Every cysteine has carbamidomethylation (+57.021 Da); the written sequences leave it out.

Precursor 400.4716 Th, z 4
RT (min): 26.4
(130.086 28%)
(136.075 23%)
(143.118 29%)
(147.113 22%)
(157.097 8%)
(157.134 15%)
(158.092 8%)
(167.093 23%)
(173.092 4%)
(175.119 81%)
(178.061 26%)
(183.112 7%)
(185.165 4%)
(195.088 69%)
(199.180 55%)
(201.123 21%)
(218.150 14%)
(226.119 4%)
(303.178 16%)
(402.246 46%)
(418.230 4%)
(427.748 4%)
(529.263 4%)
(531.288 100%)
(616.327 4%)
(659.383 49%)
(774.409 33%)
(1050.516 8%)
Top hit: LIGHKFEDKEVQR 0.99
Modifications: none
Chemical formula: C71H115N21O21
Monoisotopic mass: 1597.8576 Da
Precursor error: -0.2 ppm
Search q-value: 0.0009
Precursor neutral mass: 1597.857 Da
Order not shown by the fragments: L1-K5, F6-E7
Interpreted peaks: 531.288: y4 | 175.119: y1 | 195.088: internal-GH | 199.180: a2 | 659.383: y5 | 402.246: y3 | 774.409: y6 | 167.093: internal-GH-CO | 303.178: y2 | 158.092: y1-NH3 | 1050.516: y8

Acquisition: The protein sample was treated with trypsin for digestion. Data were collected on Q Exactive.